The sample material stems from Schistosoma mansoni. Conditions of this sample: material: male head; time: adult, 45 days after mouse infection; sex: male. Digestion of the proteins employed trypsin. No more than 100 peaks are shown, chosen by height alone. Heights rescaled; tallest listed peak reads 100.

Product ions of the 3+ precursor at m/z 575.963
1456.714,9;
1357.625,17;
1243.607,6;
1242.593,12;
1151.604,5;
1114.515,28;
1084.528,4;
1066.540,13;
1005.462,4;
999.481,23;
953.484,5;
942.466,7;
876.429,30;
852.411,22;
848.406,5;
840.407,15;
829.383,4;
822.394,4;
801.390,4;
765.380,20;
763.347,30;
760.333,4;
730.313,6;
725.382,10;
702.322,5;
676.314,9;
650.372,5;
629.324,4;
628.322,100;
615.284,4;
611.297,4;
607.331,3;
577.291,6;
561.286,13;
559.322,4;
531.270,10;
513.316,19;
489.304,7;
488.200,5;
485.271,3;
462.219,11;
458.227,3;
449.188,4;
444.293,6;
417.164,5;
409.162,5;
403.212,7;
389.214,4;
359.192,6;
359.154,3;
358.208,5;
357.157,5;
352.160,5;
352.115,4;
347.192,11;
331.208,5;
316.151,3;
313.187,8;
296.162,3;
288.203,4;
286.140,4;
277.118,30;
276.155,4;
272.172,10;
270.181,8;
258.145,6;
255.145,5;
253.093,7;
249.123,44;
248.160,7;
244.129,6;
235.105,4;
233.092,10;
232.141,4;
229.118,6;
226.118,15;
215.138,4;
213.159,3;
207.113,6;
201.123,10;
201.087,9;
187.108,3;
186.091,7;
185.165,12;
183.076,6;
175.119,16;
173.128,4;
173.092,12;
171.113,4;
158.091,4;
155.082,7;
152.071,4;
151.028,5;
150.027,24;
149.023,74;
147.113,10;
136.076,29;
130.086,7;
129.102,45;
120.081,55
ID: GVIVDKDFSHPQMPR, firm, 99%
Modifications: none; Formula: C76H120N22O22S; Theoretical neutral mass: 1724.8668 Da; Share of listed intensity explained: 37%; Bonds covered: 12 of 14; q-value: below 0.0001; Order taken from the database: G1-I3
Peak annotations:
175.119	y1
272.172	y2
403.212	y3
531.270	y4
628.322	y5
765.380	y6
852.411	y7
999.481	y8
1114.515	y9
1242.593	y10
1357.625	y11
1456.714	y12
270.181	b3
158.091	y1-NH3
255.145	y2-NH3
611.297	y5-NH3
129.102	a2
357.157	int PQM
359.154	int DKD
458.227	int VDKD
120.081	imm. F
629.324	y5+i